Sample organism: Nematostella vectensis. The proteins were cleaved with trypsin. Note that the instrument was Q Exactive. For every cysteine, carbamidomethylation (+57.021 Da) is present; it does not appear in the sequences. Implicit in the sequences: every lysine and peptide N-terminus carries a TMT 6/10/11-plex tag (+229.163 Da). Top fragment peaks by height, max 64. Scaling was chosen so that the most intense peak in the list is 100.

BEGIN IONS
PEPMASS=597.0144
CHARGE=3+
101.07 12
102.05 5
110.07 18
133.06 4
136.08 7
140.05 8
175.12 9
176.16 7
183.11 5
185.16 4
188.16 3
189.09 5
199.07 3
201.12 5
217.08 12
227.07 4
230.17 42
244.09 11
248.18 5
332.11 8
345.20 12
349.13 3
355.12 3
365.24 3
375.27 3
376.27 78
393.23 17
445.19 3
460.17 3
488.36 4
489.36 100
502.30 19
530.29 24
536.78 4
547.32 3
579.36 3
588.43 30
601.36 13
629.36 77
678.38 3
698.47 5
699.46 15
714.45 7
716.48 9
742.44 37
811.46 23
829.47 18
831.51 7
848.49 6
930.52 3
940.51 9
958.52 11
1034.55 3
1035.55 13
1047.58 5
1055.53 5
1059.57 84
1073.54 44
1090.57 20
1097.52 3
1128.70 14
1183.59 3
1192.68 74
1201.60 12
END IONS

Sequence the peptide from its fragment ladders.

Precursor m/z = 597.0144, charge = 3+, neutral mass = 1788.021 Da.

For the y series, read from the C-terminus and start from water plus a proton (19.018):
y1 376.27: +357.25 = K(+229.16)
y2 489.36: +113.09 = L/I
y3 588.43: +99.07 = V
y4 716.48: +128.05 = Q
y5 831.51: +115.03 = D
y7 1047.58: +216.07 = perhaps D + T, or E + S (order unknown)
Intact peptide (MH+) less the final y ion: 741.45 = a gap that this step does not resolve

Stepping through the b ions from the N-terminus, beginning from a proton (1.007):
b1 393.23: +392.22 = Y with the terminal +229.16
b2 530.29: +137.06 = H
b3 629.36: +99.07 = V
b4 742.44: +113.08 = L/I
b5 829.47: +87.03 = S
b6 958.52: +129.05 = E
b7 1073.54: +115.02 = D
b8 1201.60: +128.06 = Q
Gap between the last b ion and the whole peptide (MH+, less water): 569.42 = a gap that this step does not resolve

Sequence matched: YHVLSEDQVIK (theoretical mass 1788.019 Da). These steps cannot tell L from I.

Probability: 0.99
Identified fragments: y2+ at 489.36, y1+ at 376.27, b3+ at 629.36, b7+ at 1073.54, intact tag at 230.17, b4+ at 742.44, y3+ at 588.43, b2+ at 530.29, b5-H2O+ at 811.46, a2+ at 502.30, imm H at 110.07, b5+ at 829.47, b1+ at 393.23, y4-NH3+ at 699.46, a3+ at 601.36, int(SE) at 217.08, b8+ at 1201.60, imm Q at 101.07, int(DQ) at 244.09, b6+ at 958.52, y4+ at 716.48, b6-H2O+ at 940.51, int(SED) at 332.11, a4+ at 714.45, imm Y at 136.08, y5+ at 831.51, y7+ at 1047.58, int(LS) at 201.12, b7-H2O+ at 1055.53, y4-H2O+ at 698.47, imm E at 102.05, int(SE-CO) at 189.09, int(LS-H2O) at 183.11, a6+ at 930.52, a1+ at 365.24, int(LSED) at 445.19, int(SE-H2O) at 199.07, b8-H2O+ at 1183.59, int(SEDQ) at 460.17